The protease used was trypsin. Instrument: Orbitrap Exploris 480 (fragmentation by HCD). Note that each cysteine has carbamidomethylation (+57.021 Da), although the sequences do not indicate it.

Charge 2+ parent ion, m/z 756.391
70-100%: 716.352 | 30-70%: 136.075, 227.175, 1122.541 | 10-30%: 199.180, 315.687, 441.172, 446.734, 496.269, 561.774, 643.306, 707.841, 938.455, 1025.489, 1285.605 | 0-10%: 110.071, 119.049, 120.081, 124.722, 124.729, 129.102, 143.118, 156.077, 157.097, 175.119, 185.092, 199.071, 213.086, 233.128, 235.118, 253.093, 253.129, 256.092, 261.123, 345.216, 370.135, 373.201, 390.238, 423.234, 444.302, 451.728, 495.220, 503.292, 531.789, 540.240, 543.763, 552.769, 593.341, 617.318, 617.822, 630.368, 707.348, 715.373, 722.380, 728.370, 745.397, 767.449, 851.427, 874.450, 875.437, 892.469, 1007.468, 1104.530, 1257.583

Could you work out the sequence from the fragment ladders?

The precursor at m/z 756.391, charge 2+, has a neutral mass of 1510.767 Da.

y series from the C-terminal end, starting value H2O + H+ (19.018):
y1 175.119: +156.101 = R
y3 423.234: +248.115 = a gap (could be F + T, in either order)
y5 593.341: +170.107 = a gap (could be A + V, or G + L/I, in either order)
y6 722.380: +129.039 = E
y7 851.427: +129.047 = E
y8 938.455: +87.028 = S
y9 1025.489: +87.034 = S
y10 1122.541: +97.052 = P
y11 1285.605: +163.064 = Y
Last y -> MH+ (whole peptide): 226.17 = maybe L/I + L/I

Start at 1.007 (a proton) and follow the b series from the N-terminus:
b2 227.175: +226.168 = maybe L/I + L/I
b3 390.238: +163.063 = Y

Reading, N- to C-terminus: <226.168>YPSSEE<170.107><248.115>R (unresolved stretches are given as masses).

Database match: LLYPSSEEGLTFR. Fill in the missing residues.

LL weighs 226.168, for the gap of 226.168.
GL weighs 170.106, for the gap of 170.107.
TF weighs 248.116, for the gap of 248.115.
Whole peptide: calculated 1510.767 Da, measured 1510.767.

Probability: 0.99
Matched peaks: 175.119 [y1], 423.234 [y3], 593.341 [y5], 722.380 [y6], 851.427 [y7], 938.455 [y8], 1025.489 [y9], 1122.541 [y10], 561.774 [y10(2+)], 1285.605 [y11], 643.306 [y11(2+)], 227.175 [b2], 390.238 [b3], 1104.530 [y10-18], 552.769 [y10-18(2+)], 199.180 [a2], 157.097 [int(PS-28)], 185.092 [int(PS)], 233.128 [int(YP-28)], 261.123 [int(YP)], 120.081 [F immonium], 136.075 [Y immonium]